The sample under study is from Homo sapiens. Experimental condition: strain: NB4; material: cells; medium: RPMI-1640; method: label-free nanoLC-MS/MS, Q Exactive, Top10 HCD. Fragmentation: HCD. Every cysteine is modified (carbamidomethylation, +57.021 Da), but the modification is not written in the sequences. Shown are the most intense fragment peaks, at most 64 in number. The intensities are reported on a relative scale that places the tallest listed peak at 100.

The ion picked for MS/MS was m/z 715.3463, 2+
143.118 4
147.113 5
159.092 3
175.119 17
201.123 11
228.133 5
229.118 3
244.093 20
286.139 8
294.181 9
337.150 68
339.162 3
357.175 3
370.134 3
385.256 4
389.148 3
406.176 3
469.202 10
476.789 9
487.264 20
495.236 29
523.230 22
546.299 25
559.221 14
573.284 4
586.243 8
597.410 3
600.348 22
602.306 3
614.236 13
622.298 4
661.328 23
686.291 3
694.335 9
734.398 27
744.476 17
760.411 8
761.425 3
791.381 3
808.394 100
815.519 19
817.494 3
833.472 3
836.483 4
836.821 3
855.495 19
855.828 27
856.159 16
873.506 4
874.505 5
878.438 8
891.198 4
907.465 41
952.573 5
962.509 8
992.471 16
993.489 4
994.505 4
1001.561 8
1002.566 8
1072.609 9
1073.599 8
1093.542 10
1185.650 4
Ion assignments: 175.119 (y1+ +R); 546.299 (y5+); 661.328 (y6+ +D); 808.394 (y7+ +F); 907.465 (y8+ +V); 1093.542 (y9+ +W); 337.150 (b3+ +[Gln->pyro-Glu]-QPQ); 523.230 (b4+ +W); 622.298 (b5+ +V); 495.236 (a4+); 159.092 (imm W)
Likeliest peptide: [Gln->pyro-Glu]-QPQWVFDSVNAR
Conf.: firm, 99%
Competing matches: none close
Modified residues: cyclisation to pyroglutamate on the N-terminus
Theoretical neutral mass: 1428.6786 Da
Mass error: -0.4 ppm
Neutral mass: 1428.678 Da